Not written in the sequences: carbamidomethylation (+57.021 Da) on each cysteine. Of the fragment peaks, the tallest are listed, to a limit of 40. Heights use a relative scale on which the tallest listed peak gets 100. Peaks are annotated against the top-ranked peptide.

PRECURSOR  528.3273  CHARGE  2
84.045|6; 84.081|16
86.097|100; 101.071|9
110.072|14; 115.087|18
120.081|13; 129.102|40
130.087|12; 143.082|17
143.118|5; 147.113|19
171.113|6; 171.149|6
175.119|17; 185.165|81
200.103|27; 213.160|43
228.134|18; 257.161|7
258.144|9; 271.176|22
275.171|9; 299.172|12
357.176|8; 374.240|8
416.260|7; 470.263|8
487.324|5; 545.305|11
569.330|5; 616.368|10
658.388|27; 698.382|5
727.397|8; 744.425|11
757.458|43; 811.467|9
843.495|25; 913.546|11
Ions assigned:
147.113  y1+
275.171  y2+
374.240  y3+
487.324  y4+
616.368  y5+
744.425  y6+
843.495  y7+
213.160  b2+
569.330  b5+
129.102  y1-H2O+
130.087  y1-NH3+
257.161  y2-H2O+
258.144  y2-NH3+
727.397  y6-NH3+
185.165  a2+
228.134  int. VQ
357.176  int. VQE
470.263  int. VQEL
84.045  Imm-E-H2O
84.081  Imm-K-NH3
86.097  Imm-L/I
101.071  Imm-Q
Putative peptide: LVVQELVQK
How sure: very strong, 99%
Competing matches: none found
Formula: C48H86N12O14
Monoisotopic mass: 1054.6386 Da
Intensity explained: 63%
Protein's organism: Myxococcus xanthus
Residues the ladder does not order: L1-V2
Looks chimeric with: AAGVVLELQR/2 at m/z 528.32, with b2+ 143.082, y1+ 175.119, b3+ 200.103, b4+ 299.172, y3+ 416.260, y4+ 545.305, y5+ 658.388, y6+ 757.458, y8+ 913.546

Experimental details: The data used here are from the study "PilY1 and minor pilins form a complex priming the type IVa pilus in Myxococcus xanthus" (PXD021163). The sample was taken from Myxococcus xanthus DK 1622. Sample details: strain: DK1622 derivative. Digestion: trypsin. Data were collected on Q Exactive.